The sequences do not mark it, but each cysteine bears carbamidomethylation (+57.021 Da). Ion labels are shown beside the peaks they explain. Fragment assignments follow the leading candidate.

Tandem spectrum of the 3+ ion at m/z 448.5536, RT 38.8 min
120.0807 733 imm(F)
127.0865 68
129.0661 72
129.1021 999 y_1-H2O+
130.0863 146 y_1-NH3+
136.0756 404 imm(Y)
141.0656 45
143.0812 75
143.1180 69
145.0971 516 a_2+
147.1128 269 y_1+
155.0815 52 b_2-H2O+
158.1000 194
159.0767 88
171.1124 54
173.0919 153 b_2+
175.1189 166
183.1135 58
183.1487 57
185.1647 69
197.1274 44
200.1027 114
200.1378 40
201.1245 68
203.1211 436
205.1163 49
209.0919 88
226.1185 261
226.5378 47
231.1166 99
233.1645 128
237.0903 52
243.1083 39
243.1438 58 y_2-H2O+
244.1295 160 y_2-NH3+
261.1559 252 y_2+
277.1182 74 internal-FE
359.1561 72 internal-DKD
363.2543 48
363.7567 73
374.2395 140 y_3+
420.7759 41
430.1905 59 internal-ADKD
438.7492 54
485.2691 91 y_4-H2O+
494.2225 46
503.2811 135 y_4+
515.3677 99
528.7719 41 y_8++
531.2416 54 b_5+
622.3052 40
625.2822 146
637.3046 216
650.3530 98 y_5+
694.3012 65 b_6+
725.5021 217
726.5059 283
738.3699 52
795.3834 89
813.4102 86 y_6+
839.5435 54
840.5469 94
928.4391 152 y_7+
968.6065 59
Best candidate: TADKDYFELNK
ID confidence: 0.99
PTMs: none | Matched intensity: 54% | Protein match: Carbohydrate ABC transporter substrate-binding protein, CUT1 family (Ferpe_0504, H9UAU9) | Species: Fervidobacterium pennivorans | Peptide ends: one end was not made by the enzyme

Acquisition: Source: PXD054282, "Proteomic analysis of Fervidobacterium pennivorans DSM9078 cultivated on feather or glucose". The origin of the sample is Fervidobacterium pennivorans DSM 9078. Sample conditions: strain: DSM 9078; genome: CP003260. The digest was prepared with trypsin. MS instrument: Orbitrap Exploris 480.